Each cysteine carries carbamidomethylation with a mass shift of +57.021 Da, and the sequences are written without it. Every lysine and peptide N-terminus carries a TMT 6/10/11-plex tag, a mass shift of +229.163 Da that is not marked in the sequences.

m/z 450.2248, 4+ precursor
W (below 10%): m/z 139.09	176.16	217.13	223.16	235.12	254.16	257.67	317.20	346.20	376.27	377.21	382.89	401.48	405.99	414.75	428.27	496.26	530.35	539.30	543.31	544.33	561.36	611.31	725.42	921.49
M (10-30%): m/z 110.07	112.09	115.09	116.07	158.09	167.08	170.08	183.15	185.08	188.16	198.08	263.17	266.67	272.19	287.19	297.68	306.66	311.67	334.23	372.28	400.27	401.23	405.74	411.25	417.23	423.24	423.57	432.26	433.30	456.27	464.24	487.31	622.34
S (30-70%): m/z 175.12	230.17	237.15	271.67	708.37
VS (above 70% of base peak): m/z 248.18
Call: GLSGQRT(+79.97)PS(+79.97)PPRR (confidence 99%)
Elemental formula: C66[13C]4H123N24[15N]O26P2
Monoisotopic mass: 1796.8651 Da
Share of listed intensity explained: 30%
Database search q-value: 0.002
Protein: Rootletin (CROCC, Q5TZA2)
Residues: 486-498
Organism: Homo sapiens
Order taken from the database: Q5-R6, T7-S9, P11-R12
Fragment ions:
175.12  y1 +R
428.27  y3 +PR
263.17  y4²⁺ +P
287.19  b1 +G
400.27  b2 +L
487.31  b3 +S
544.33  b4 +G
414.75  b6²⁺ +QR
158.09  y1-NH3
411.25  y3-NH3
346.20  y6-H3PO4²⁺
456.27  b7-H3PO4²⁺
372.28  a2
112.09  immonium R-NH3
230.17  tag ion

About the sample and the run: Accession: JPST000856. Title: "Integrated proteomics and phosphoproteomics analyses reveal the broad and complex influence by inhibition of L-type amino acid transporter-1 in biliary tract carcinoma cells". This sample is of Homo sapiens origin. Sample details: strain: KKU-213; material: biliary tract cancer cells; extract: IMAC phosphopeptide enrichment. Digestion of the proteins employed trypsin. The peptides were measured on Q Exactive.